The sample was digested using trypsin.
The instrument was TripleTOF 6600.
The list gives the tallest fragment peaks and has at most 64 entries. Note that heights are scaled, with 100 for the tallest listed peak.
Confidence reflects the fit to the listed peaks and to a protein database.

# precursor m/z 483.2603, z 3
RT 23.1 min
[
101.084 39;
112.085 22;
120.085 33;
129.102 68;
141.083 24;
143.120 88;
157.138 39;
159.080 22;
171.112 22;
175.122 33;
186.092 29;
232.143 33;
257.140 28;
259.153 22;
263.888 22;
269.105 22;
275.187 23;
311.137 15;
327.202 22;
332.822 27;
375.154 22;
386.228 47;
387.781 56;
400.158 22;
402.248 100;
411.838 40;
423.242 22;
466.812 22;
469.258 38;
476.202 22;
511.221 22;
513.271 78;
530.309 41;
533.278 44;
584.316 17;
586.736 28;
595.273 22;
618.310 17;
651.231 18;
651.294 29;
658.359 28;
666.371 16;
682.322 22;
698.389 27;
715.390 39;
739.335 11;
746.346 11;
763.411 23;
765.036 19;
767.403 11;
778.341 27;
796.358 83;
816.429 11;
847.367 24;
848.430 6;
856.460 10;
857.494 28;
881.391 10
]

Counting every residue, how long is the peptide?
Residue count: 15.

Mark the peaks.
y1+ at 175.12; y2+ at 232.14; y5-NH3++ at 257.14; y4+ at 402.25; y5+ at 530.31; b5+ at 533.28; y6-NH3+ at 584.32; y7+ at 658.36; y8+ at 715.39; y9+ at 816.43

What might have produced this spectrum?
{"SKVAM(+15.99)VTGGAQGIGR": "99%"}